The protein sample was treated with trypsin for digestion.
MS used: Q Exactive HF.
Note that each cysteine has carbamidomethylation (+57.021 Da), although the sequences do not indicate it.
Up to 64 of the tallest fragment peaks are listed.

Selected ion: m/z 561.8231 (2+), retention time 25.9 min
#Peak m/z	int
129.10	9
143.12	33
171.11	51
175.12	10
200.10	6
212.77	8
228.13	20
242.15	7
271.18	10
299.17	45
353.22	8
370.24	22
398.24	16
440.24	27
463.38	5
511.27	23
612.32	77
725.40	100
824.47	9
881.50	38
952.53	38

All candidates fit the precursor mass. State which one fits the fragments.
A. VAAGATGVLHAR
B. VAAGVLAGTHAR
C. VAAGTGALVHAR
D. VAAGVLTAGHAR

D, VAAGVLTAGHAR.

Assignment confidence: firm, 99%
Fragment annotation:
m/z 143.12: a2
m/z 171.11: b2
m/z 175.12: y1
m/z 200.10: int AAG
m/z 228.13: int AGV
m/z 242.15: b3
m/z 271.18: a4
m/z 299.17: b4
m/z 370.24: a5
m/z 398.24: b5
m/z 440.24: y4
m/z 511.27: y5
m/z 612.32: y6
m/z 725.40: y7
m/z 824.47: y8
m/z 881.50: y9
m/z 952.53: y10